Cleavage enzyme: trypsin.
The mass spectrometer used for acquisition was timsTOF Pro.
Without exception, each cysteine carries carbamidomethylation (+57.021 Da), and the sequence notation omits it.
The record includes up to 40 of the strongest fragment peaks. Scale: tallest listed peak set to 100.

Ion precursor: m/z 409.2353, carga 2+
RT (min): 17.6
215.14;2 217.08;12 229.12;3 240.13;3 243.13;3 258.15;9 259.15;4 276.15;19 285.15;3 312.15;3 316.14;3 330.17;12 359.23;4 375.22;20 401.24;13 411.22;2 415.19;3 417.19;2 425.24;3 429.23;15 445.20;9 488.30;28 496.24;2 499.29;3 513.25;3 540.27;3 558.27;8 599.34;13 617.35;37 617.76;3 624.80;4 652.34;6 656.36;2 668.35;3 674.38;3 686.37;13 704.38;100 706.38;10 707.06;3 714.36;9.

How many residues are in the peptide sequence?
A total of 7 residues.

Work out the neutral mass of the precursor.
It comes to 816.456 Da, via (m/z − 1.00728) × 2.

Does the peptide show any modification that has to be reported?
No, none.

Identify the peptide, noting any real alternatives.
{"LSEIVEK": "secure"}

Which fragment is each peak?
704.38 is y6 | 617.35 is y5 | 488.30 is y4 | 375.22 is y3 | 276.15 is y2 | 429.23 is internal SEIV | 686.37 is y6-H2O | 599.34 is y5-H2O | 217.08 is internal SE | 330.17 is b3 | 258.15 is y2-H2O | 425.24 is b4-H2O | 312.15 is b3-H2O | 243.13 is internal EI | 229.12 is internal VE | 215.14 is internal EI-CO

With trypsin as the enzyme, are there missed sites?
None were missed.

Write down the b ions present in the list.
b3.

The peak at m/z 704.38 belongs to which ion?
At m/z 704.38 the ion is y6, which denotes the last 6 residues (SEIVEK), charge 1+.

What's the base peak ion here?
Ion y6 is the peak at m/z 704.38: the last 6 residues (SEIVEK), charge 1+.